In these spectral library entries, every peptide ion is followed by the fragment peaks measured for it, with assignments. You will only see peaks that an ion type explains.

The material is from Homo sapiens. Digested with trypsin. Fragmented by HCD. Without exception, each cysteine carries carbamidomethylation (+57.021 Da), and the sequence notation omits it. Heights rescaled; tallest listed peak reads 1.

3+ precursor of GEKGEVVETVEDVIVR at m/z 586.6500
mz: 173.129, int: 0.17 internal TV-28
mz: 175.119, int: 0.26 y1
mz: 185.164, int: 0.11 internal VI-28
mz: 187.071, int: 0.03 b2
mz: 201.122, int: 0.14 internal TV
mz: 213.160, int: 0.05 internal VI
mz: 229.118, int: 0.09 internal EV
mz: 257.160, int: 0.04 y2-17
mz: 274.187, int: 0.12 y2
mz: 286.138, int: 0.04 internal GEV
mz: 344.147, int: 0.04 internal VED
mz: 387.272, int: 0.21 y3
mz: 414.234, int: 0.04 internal KGEV
mz: 456.227, int: 0.05 b9-18^2
mz: 486.339, int: 0.31 y4
mz: 600.297, int: 0.36 b6
mz: 601.371, int: 0.44 y5
mz: 699.362, int: 0.27 b7
mz: 712.399, int: 0.07 y6-18
mz: 730.409, int: 1.00 y6
mz: 828.403, int: 0.13 b8
mz: 829.480, int: 0.20 y7
mz: 911.443, int: 0.16 b9-18
mz: 929.454, int: 0.13 b9
mz: 930.524, int: 0.32 y8
mz: 1041.551, int: 0.13 y9-18
mz: 1059.567, int: 0.04 y9
ID confidence: confident

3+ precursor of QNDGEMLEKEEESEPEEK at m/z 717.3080
mz: 101.071, int: 0.18 a1
mz: 102.055, int: 0.33 immonium E
mz: 129.102, int: 0.76 y1-18
mz: 130.086, int: 0.13 y1-17
mz: 147.113, int: 0.23 y1
mz: 187.071, int: 0.17 internal GE
mz: 199.071, int: 0.12 internal ES-18
mz: 199.107, int: 0.11 internal EP-28
mz: 215.139, int: 0.09 internal LE-28
mz: 217.082, int: 0.17 internal ES
mz: 225.098, int: 0.09 b2-18
mz: 226.082, int: 0.27 b2-17
mz: 227.103, int: 0.21 internal EP
mz: 241.081, int: 0.12 internal EE-18
mz: 243.109, int: 0.10 b2
mz: 243.134, int: 0.11 internal LE
mz: 258.145, int: 0.36 y2-18
mz: 259.092, int: 0.13 internal EE
mz: 276.155, int: 0.34 y2
mz: 302.099, int: 0.21 internal DGE
mz: 356.145, int: 0.23 internal EPE
mz: 387.188, int: 0.16 y3-18
mz: 398.128, int: 0.13 b4-17
mz: 502.250, int: 1.00 y4
mz: 526.188, int: 0.13 b5-18
mz: 527.173, int: 0.24 b5-17
mz: 617.276, int: 0.17 y10^2
mz: 657.228, int: 0.15 b6-18
mz: 711.306, int: 0.12 precursor-18^3
mz: 770.311, int: 0.12 b7-18
mz: 803.860, int: 0.16 y13^2
mz: 847.368, int: 0.19 y7
mz: 896.893, int: 0.12 y15^2
mz: 899.355, int: 0.20 b8-18
mz: 954.408, int: 0.10 y16^2
mz: 976.411, int: 0.23 y8
mz: 1087.438, int: 0.11 y9-18
mz: 1105.452, int: 0.31 y9
mz: 1233.545, int: 0.16 y10
ID confidence: confident

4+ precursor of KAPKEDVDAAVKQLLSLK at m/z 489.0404
mz: 129.102, int: 1.00 y1-18
mz: 130.086, int: 0.14 y1-17
mz: 147.113, int: 0.21 y1
mz: 183.113, int: 0.10 b2-17
mz: 200.139, int: 0.07 b2
mz: 226.155, int: 0.12 internal PK
mz: 228.171, int: 0.04 internal VK
mz: 258.108, int: 0.05 internal DAA
mz: 260.196, int: 0.08 y2
mz: 326.668, int: 0.07 b6-17^2
mz: 335.181, int: 0.05 b6^2
mz: 342.225, int: 0.09 y6-18^2
mz: 347.228, int: 0.20 y3
mz: 415.278, int: 0.11 y7^2
mz: 433.715, int: 0.04 b8-17^2
mz: 460.312, int: 0.18 y4
mz: 464.811, int: 0.05 y8^2
mz: 469.234, int: 0.05 b9-17^2
mz: 470.223, int: 0.06 internal PKED
mz: 477.747, int: 0.05 b9^2
mz: 484.783, int: 0.44 precursor-17^4
mz: 485.033, int: 0.55 precursor-17^4+i
mz: 500.332, int: 0.05 y9^2
mz: 504.754, int: 0.07 b10-17^2
mz: 513.267, int: 0.08 b10^2
mz: 535.850, int: 0.18 y10^2
mz: 552.988, int: 0.04 y15^3
mz: 569.293, int: 0.05 internal PKEDV
mz: 573.397, int: 0.23 y5
mz: 585.340, int: 0.30 y16^3
mz: 593.363, int: 0.19 y11^2
mz: 609.019, int: 0.19 y17^3
mz: 642.897, int: 0.08 y12^2
mz: 683.450, int: 0.05 y6-18
mz: 684.319, int: 0.05 internal PKEDVD
mz: 684.433, int: 0.12 y6-17
mz: 700.411, int: 0.10 y13^2
mz: 701.455, int: 0.32 y6
mz: 764.932, int: 0.11 y14^2
mz: 828.974, int: 0.06 y15^2
mz: 928.621, int: 0.04 y8
mz: 1008.504, int: 0.06 b10-17
mz: 1025.526, int: 0.10 b10
mz: 1124.595, int: 0.06 b11
ID confidence: confident

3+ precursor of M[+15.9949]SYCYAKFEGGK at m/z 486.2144
mz: 102.056, int: 0.23 immonium E
mz: 104.053, int: 0.11 immonium M
mz: 120.081, int: 0.41 immonium F
mz: 129.102, int: 0.96 y1-18
mz: 130.086, int: 0.21 y1-17
mz: 133.043, int: 0.29 immonium C(cam)
mz: 136.076, int: 1.00 immonium Y
mz: 147.113, int: 0.22 y1
mz: 204.135, int: 0.10 y2
mz: 261.156, int: 0.30 y3
mz: 390.200, int: 0.11 y4
mz: 450.237, int: 0.29 y8^2
mz: 464.878, int: 0.19 precursor-64^3
mz: 480.540, int: 0.12 precursor-17^3
mz: 480.870, int: 0.15 precursor-17^3+i
mz: 521.740, int: 0.12 y9-17^2
mz: 530.250, int: 0.41 y9^2
mz: 537.269, int: 0.34 y5
mz: 611.781, int: 0.19 y10^2
mz: 655.297, int: 0.21 y11^2
mz: 665.364, int: 0.24 y6
mz: 736.402, int: 0.23 y7
mz: 899.465, int: 0.27 y8
mz: 1059.494, int: 0.09 y9
ID confidence: confident

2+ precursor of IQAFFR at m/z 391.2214
mz: 112.088, int: 0.02 immonium R-17
mz: 120.081, int: 0.92 immonium F
mz: 157.109, int: 0.02 y1-18
mz: 158.093, int: 0.09 y1-17
mz: 175.119, int: 0.42 y1
mz: 191.119, int: 0.09 internal AF-28
mz: 219.114, int: 0.07 internal AF
mz: 225.124, int: 0.18 b2-17
mz: 242.150, int: 0.15 b2
mz: 305.162, int: 0.25 y2-17
mz: 313.187, int: 0.03 b3
mz: 322.187, int: 0.13 y2
mz: 469.255, int: 0.15 y3
mz: 523.263, int: 0.03 y4-17
mz: 540.294, int: 1.00 y4
mz: 651.330, int: 0.27 y5-17
mz: 668.350, int: 0.30 y5
ID confidence: confident

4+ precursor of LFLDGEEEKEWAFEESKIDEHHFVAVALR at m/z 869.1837
mz: 120.080, int: 0.46 immonium F
mz: 159.092, int: 0.23 immonium W
mz: 175.119, int: 0.20 y1
mz: 201.123, int: 0.10 internal LD-28
mz: 229.118, int: 0.08 internal LD
mz: 233.164, int: 1.00 a2
mz: 259.092, int: 0.08 internal EE
mz: 261.159, int: 0.56 b2
mz: 277.118, int: 0.10 internal FE
mz: 286.139, int: 0.09 internal LDG
mz: 359.239, int: 0.09 y3
mz: 456.774, int: 0.20 y8^2
mz: 458.306, int: 0.07 y4
mz: 525.303, int: 0.08 y9^2
mz: 529.344, int: 0.22 y5
mz: 589.824, int: 0.08 y10^2
mz: 628.413, int: 0.32 y6
mz: 647.336, int: 0.09 y11^2
mz: 703.879, int: 0.08 y12^2
mz: 775.481, int: 0.39 y7
mz: 811.443, int: 0.14 y14^2
mz: 847.768, int: 0.07 y21^3
mz: 875.963, int: 0.10 y15^2
mz: 912.539, int: 0.31 y8
mz: 940.490, int: 0.13 y16^2
mz: 995.815, int: 0.13 y25^3
mz: 1014.020, int: 0.24 y17^2
mz: 1034.158, int: 0.09 y26^3
mz: 1034.492, int: 0.26 y26^3+i
mz: 1071.855, int: 0.15 y27^3
mz: 1142.576, int: 0.15 y19^2
mz: 1178.645, int: 0.15 y10
mz: 1207.103, int: 0.13 y20^2
mz: 1271.144, int: 0.09 y21^2
mz: 1293.667, int: 0.17 y11
mz: 1406.750, int: 0.11 y12
ID confidence: confident